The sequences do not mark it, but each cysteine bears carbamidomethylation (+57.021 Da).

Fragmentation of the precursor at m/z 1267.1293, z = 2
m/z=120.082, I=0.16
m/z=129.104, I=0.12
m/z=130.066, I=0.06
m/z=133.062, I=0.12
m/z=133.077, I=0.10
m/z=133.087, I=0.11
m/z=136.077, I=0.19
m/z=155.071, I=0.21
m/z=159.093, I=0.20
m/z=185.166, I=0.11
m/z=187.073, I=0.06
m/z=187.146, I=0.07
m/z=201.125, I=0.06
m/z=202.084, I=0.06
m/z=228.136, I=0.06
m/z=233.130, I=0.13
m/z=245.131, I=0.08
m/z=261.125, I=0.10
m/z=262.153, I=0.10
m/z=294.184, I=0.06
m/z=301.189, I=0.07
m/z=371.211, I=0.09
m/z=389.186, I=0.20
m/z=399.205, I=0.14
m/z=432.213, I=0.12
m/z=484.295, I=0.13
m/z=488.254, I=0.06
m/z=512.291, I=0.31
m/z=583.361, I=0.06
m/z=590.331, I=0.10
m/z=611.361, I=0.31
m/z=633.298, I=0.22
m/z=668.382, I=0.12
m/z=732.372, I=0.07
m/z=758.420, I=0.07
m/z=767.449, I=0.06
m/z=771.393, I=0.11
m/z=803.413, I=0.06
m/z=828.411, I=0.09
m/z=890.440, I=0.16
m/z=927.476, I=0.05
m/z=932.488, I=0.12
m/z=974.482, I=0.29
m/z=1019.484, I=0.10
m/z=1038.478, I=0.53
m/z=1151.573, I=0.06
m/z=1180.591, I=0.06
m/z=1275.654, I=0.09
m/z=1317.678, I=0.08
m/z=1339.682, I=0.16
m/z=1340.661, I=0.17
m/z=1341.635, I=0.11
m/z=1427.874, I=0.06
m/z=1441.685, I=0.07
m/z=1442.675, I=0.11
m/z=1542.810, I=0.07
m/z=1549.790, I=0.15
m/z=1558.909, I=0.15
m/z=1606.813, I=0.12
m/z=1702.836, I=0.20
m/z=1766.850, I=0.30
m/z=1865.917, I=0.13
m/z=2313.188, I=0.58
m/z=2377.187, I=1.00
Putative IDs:
1) GVPGPFLVCGPLSTLPNWM(+15.99)AEFK (prob. 90%)
Modifications: oxidation on M19
Elemental formula: C118H177N27O31S2
Calculated monoisotopic mass: 2532.2545 Da
Matched intensity: 54%
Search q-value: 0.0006
Neutral mass: 2532.244 Da
Stretches of unproven order: G1-V2, P3-L7, P11-T14, P16-E21, F22-K23
Peaks accounted for: imm(F) (120.082); a2 (129.104); imm(W) (159.093); y2 (294.184); internal PGPF (399.205); internal PGPFL (512.291); internal PGPFLV (611.361); b7 (668.382); b8 (767.449); b9 (927.476); y8-CH4SO (974.482); y8 (1038.478); y9 (1151.573); y21-NH3(2+) (1180.591); y11-CH4SO (1275.654); y14-CH4SO (1542.810); y13 (1549.790); y14 (1606.813); y15-CH4SO (1702.836); y15 (1766.850); y16 (1865.917); y21-CH4SO (2313.188); y21 (2377.187)

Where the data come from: Organism(s): Homo sapiens. Sample details: strain: Jurkat clone E6-1; material: cells; medium: RPMI-1640 with 10% FBS. Digestion was done with trypsin. The mass spectrometer was Q Exactive. Charge deconvolution was applied to those fragments whose charge was readable.